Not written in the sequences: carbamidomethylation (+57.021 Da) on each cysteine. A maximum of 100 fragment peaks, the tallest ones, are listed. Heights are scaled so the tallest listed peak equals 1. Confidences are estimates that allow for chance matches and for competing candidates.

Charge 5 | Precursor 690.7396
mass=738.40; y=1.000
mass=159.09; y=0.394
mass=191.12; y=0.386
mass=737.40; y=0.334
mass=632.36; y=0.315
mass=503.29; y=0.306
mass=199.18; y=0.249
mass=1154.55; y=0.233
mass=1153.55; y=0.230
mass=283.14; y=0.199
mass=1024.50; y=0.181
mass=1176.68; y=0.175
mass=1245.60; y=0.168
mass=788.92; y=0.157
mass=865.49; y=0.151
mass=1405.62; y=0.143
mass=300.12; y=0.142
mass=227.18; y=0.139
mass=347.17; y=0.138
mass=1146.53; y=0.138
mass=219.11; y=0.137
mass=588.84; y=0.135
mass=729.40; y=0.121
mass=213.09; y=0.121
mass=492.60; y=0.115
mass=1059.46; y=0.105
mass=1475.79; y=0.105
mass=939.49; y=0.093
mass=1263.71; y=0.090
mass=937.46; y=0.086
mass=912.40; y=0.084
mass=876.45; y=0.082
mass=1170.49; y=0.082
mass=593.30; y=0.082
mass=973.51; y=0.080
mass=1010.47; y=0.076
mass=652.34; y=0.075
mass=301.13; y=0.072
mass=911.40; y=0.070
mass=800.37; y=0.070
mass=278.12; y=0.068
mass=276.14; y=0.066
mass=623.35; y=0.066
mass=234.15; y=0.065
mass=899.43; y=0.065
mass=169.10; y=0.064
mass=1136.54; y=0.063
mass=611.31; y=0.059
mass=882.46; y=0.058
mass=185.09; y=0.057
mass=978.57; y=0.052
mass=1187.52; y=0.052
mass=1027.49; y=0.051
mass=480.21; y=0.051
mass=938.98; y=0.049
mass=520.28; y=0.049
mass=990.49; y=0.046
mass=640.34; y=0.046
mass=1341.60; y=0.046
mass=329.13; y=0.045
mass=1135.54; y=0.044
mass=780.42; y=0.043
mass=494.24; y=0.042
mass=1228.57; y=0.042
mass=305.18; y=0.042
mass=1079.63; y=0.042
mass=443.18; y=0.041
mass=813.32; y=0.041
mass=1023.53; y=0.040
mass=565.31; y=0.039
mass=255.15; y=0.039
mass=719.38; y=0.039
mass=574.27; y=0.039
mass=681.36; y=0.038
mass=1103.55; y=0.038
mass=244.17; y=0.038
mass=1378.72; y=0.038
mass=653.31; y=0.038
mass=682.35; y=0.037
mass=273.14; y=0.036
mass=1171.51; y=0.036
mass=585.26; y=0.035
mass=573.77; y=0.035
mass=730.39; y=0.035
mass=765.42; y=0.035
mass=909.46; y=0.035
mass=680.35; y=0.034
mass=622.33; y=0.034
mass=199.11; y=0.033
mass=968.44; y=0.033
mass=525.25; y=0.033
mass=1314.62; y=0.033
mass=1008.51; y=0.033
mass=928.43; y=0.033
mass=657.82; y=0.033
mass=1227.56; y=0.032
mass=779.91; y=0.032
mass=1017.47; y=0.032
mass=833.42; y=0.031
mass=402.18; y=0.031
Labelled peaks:
738.40: y(14)++
159.09: imm(W)
191.12: a(2)
737.40: y(7)
632.36: y(12)++
503.29: y(5)
283.14: int PAN
1176.68: y(11)
1245.60: b(11)
788.92: y(15)++
865.49: y(8)
1405.62: b(12)
300.12: int PDS
347.17: b(3)
1146.53: b(10)
219.11: b(2)
588.84: y(11)++
729.40: y(14)-H2O++
213.09: int PD
492.60: y(14)+++
1475.79: y(14)
939.49: y(17)++ isotope
1263.71: y(12)
301.13: int NW
276.14: int FQ
234.15: y(2)
169.10: int PA
611.31: int PDSPTI
185.09: int SP
978.57: y(9)
938.98: y(17)++
640.34: y(6)
329.13: int CPA
780.42: y(15)-H2O++ isotope
494.24: b(4)
1228.57: b(11)-NH3
305.18: y(3)
1079.63: y(10)
443.18: int CPAN
719.38: y(7)-H2O
574.27: b(10)++ isotope
681.36: y(13)-NH3++
682.35: y(19)+++
273.14: int NW-CO
573.77: b(10)++
622.33: y(6)-H2O
199.11: int TP
779.91: y(15)-H2O++
1017.47: b(9)
402.18: int NWT
Best candidate: AFQFVETHGEVCPANWTPDSPTIKPHPTASK
Estimated confidence: high, 99%
Other possibilities: none in contention
Modified residues: only the fixed ones; Theoretical neutral mass: 3448.6510 Da; Mass error: +3.1 ppm; Matched intensity: 65%

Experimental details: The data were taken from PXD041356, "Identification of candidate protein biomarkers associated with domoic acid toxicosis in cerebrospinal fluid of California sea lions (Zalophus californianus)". The biological material was derived from Zalophus californianus. Proteomics of cerebrospinal fluid from stranded California sea lions to find candidate biomarkers of domoic acid toxicosis. Animals were grouped as acute toxicosis (n=8), chronic toxicosis (n=19) or no toxicosis (n=13), with 40 post-mortem CSF samples analysed label-free. Recorded for this sample: material: cerebrospinal fluid; setting: stranded animals in rehabilitation, collected post-mortem. Digestion enzyme: trypsin. Measurements were performed with Orbitrap Fusion Lumos as the instrument.